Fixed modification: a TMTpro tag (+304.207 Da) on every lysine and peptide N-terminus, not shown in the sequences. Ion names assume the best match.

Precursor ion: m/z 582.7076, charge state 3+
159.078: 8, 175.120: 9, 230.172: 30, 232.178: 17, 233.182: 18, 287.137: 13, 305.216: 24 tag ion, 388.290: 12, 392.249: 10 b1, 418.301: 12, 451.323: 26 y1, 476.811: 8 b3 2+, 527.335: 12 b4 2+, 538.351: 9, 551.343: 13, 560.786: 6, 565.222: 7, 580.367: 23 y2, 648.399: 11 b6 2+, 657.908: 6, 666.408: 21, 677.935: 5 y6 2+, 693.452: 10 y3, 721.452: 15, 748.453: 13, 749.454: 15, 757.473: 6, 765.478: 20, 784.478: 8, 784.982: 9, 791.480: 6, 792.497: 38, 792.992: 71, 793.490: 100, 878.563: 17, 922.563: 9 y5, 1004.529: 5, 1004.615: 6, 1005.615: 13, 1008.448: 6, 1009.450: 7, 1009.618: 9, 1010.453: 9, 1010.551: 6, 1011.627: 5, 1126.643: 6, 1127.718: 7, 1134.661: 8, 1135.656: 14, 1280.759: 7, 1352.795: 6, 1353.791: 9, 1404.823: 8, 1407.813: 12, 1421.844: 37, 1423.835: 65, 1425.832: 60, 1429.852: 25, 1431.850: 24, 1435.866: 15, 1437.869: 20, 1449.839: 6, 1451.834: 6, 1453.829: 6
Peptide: SKQTLEK, probability 90%
Mods: only the fixed ones
Mass error: +8.1 ppm
Explained intensity: 13%
Cleavages seen: 6 of 6
From protein: Myosin-11 (Myh11, O08638)
Residues: 1225-1231
Protein's organism: Mus musculus

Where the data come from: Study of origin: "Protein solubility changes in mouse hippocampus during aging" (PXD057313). The sample material stems from Mus musculus. Experimental condition: run type: fraction series; material: hippocampus; fraction: 7. Proteins were proteolysed with trypsin. Setup: Orbitrap Exploris 480, HCD.